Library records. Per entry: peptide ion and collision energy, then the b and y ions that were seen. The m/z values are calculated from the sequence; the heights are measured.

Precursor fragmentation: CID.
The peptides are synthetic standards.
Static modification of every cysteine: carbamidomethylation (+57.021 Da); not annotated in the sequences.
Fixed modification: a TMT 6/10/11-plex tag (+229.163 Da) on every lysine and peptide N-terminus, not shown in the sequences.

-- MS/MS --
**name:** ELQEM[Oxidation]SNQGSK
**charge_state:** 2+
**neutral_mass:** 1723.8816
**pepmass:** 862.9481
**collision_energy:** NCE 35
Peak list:
376.276 / 1.00 <y1>
520.329 / 0.33 <y3>
600.355 / 0.33 <b3>
729.398 / 0.67 <b4>
762.431 / 0.67 <y5>

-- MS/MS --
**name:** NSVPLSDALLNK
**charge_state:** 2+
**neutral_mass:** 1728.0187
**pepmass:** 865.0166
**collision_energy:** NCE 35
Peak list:
344.213 / 0.10 <b1>
376.276 / 0.06 <y1>
431.245 / 0.31 <b2>
490.319 / 0.11 <y2>
530.314 / 0.45 <b3>
603.403 / 0.10 <y3>
627.366 / 0.01 <b4>
716.487 / 0.05 <y4>
740.450 / 0.05 <b5>
787.524 / 0.36 <y5>
827.482 / 0.03 <b6>
902.551 / 0.05 <y6>
942.509 / 0.26 <b7>
989.583 / 0.08 <y7>
1013.547 / 0.05 <b8>
1102.667 / 0.02 <y8>
1126.631 / 0.07 <b9>
1199.720 / 1.00 <y9>
1239.715 / 0.06 <b10>
1298.788 / 0.06 <y10>
1353.758 / 0.04 <b11>
1385.820 / 0.05 <y11>

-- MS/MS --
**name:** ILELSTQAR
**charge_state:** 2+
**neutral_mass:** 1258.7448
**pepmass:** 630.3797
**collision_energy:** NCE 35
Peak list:
246.156 / 0.02 <y2>
281.651 / 0.01 <y5 2+>
343.254 / 0.42 <b1>
374.215 / 0.03 <y3>
456.338 / 0.25 <b2>
475.262 / 0.07 <y4>
562.294 / 0.17 <y5>
585.381 / 0.68 <b3>
675.378 / 0.60 <y6>
698.465 / 0.31 <b4>
785.497 / 0.22 <b5>
804.421 / 0.34 <y7>
886.545 / 0.10 <b6>
917.505 / 1.00 <y8>
1014.603 / 0.14 <b7>
1085.640 / 0.18 <b8>